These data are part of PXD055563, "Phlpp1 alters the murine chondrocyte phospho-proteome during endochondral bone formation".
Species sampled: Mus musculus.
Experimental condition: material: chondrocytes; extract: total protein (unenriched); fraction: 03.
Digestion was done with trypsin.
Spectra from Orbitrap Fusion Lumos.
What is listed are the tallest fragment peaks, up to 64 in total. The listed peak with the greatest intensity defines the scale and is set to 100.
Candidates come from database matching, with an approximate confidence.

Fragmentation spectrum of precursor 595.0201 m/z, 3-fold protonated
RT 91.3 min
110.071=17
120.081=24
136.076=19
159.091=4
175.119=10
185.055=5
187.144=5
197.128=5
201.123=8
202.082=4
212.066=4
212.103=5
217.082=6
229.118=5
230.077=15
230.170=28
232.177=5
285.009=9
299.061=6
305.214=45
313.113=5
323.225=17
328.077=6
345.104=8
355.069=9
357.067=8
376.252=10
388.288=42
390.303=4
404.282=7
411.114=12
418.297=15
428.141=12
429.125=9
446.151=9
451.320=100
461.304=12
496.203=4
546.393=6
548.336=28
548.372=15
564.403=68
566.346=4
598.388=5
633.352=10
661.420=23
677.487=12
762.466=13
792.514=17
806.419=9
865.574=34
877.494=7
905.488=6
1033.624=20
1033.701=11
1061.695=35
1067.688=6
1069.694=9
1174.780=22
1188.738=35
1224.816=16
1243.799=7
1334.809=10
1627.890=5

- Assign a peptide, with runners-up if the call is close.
  DNDTLK(+304.21)DLLK(+304.21), 99%

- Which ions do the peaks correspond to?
  - y1, 451.320
- y2, 564.403
- tag ion, 305.214
- internal-LK(+304.21)D, 661.420
- y4, 792.514
- y5, 1224.816
- b2, 230.077
- internal-DTLK(+304.21), 762.466
- b4-H2O, 428.141
- y3, 677.487
- b4-NH3, 429.125
- b4, 446.151
- b3, 345.104
- b3-NH3, 328.077
- y2-H2O, 546.393
- a2, 202.082
- b2-H2O, 212.066

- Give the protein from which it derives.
  Golgi reassembly-stacking protein 2 (Gorasp2, Q99JX3), residues 51 to 60.

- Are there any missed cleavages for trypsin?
  1, namely after K6.